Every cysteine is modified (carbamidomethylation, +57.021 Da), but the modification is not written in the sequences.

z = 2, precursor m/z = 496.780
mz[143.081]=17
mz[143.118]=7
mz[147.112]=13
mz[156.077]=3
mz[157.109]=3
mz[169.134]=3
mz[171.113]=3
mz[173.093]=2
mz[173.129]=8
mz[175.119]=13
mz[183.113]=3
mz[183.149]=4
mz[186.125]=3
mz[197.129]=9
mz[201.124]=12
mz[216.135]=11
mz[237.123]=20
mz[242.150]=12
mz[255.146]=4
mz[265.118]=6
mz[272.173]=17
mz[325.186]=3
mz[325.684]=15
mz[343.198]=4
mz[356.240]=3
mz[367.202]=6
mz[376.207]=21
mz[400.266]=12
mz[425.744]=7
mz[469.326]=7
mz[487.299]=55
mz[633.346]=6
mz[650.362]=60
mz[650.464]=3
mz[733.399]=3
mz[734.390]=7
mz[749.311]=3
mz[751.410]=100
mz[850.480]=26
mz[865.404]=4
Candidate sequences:
1. AAVTYSKPR [near certain]
Chemical formula: C44H73N13O13 | Calculated monoisotopic mass: 991.5451 Da | Share of listed intensity explained: 87% | Protein match: ATP synthase subunit (F7BYD1) | Position in protein: 114-122 | Organism: Equus caballus | Neutral mass: 991.545 Da | Cleavage: one end was not made by the enzyme
Fragment matches: y6 751.410 | y5 650.362 | y4 487.299 | y7 850.480 | y6^2+ 376.207 | internal-TY-CO 237.123 | y2 272.173 | b2 143.081 | y5^2+ 325.684 | y1 175.119 | b3 242.150 | y3 400.266 | internal-VT 201.124 | internal-SK 216.135 | internal-VT-CO 173.129 | y7^2+ 425.744 | y6-NH3 734.390 | internal-AV-CO 143.118 | internal-TY 265.118 | y6-H2O^2+ 367.202 | y2-NH3 255.146 | b4 343.198 | internal-VT-H2O 183.113 | y6-H2O 733.399 | internal-AV 171.113 | y1-H2O 157.109 | b4-H2O 325.186

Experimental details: The biological material was derived from Equus caballus. The digestion used trypsin. Ions fragmented via HCD.